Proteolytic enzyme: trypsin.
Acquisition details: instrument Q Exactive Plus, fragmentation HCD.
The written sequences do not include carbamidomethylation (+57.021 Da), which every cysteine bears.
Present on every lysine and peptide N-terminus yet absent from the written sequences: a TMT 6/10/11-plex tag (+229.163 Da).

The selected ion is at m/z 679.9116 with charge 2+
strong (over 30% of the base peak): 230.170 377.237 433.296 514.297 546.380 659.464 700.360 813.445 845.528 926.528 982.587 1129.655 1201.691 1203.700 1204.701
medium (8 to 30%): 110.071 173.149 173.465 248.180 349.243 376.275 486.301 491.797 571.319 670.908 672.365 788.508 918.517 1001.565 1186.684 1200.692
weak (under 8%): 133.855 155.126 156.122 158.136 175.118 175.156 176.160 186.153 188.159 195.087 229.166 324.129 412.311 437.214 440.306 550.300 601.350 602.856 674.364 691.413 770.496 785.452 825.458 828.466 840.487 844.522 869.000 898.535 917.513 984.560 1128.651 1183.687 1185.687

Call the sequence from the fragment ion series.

The precursor ion (m/z 679.9116, charge 2+) has a neutral mass of 1357.809 Da.

y fragments, read from the C-terminus, starting with one water and one proton (19.018):
y1 376.275: +357.257 = K(+229.16)
y2 433.296: +57.021 = G
y3 546.380: +113.084 = L/I
y4 659.464: +113.084 = L/I
y5 788.508: +129.044 = E
y6 845.528: +57.020 = G
y7 982.587: +137.059 = H
Delta (MH+ - last y): 376.23 = F with the terminal +229.16

b ladder as read from the N-terminus, with a proton (1.007) as the base:
b1 377.237: +376.230 = F with the terminal +229.16
b2 514.297: +137.060 = H
b3 571.319: +57.022 = G
b4 700.360: +129.041 = E
b5 813.445: +113.085 = L/I
b6 926.528: +113.083 = L/I
Beyond the last b ion, up to the whole peptide (MH+, less water): 414.28 = a gap that may be G + K(+229.16) (this step gives no order)

For the matched peptide, FHGELIGK, the calculated mass is 1357.812 Da. The steps do not tell L from I, so the letters chosen there are not shown by the ladders.

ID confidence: confident
Interpreted peaks:
immonium H	110.071
internal HG	195.087
intact tag	230.170
internal HGE	324.129
a1	349.243
y1	376.275
b1	377.237
y2	433.296
internal HGEL	437.214
a2	486.301
y7 2+	491.797
b2	514.297
y3	546.380
b3	571.319
y4	659.464
precursor-H2O 2+	670.908
a4	672.365
b4	700.360
y5-H2O	770.496
a5	785.452
y5	788.508
b5	813.445
y6	845.528
a6	898.535
b6	926.528
y7	982.587